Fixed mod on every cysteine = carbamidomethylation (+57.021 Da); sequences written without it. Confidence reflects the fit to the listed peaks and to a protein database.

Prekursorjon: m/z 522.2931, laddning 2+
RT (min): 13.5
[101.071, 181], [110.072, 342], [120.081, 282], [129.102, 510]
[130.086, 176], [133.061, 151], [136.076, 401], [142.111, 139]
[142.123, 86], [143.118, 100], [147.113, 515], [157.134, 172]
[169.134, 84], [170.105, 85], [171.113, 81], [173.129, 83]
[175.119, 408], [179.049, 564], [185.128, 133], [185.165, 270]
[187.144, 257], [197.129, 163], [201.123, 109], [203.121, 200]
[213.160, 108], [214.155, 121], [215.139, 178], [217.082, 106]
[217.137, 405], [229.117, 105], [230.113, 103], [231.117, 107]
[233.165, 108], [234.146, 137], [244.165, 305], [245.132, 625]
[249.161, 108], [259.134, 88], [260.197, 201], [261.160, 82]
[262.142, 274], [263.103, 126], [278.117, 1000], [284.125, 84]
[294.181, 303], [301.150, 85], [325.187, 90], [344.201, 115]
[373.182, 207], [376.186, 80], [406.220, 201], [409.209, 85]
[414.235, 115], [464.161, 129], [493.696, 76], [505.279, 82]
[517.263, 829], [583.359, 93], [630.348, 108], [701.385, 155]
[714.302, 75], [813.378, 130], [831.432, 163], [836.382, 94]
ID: LTQAIPGESK (99%)
Modifications: none; Molecular formula: C45H78N12O16; Theoretical neutral mass: 1042.5659 Da; Precursor error: +5.5 ppm; Backbone bonds with an ion: 6 of 9; Observed mass: 1042.572 Da
Assignments:
101.071  imm Q
129.102  y1-H2O
130.086  y1-NH3
147.113  y1
187.144  a2
197.129  b2-H2O
215.139  b2
234.146  y2
259.134  y5++
284.125  int PGE
301.150  int TQA
325.187  b3-H2O
406.220  y8-H2O++
414.235  b4
517.263  y5
630.348  y6
701.385  y7

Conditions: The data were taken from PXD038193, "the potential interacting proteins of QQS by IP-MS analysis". Sample: Arabidopsis thaliana. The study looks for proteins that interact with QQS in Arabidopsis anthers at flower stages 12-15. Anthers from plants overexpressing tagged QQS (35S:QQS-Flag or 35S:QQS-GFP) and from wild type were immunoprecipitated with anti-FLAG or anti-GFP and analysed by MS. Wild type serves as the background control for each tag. Sample conditions: material: anthers; time: flower stage 12-15; genotype: wild type; extract: anti-FLAG immunoprecipitation. The digestion used trypsin. Instrument: LTQ, HCD.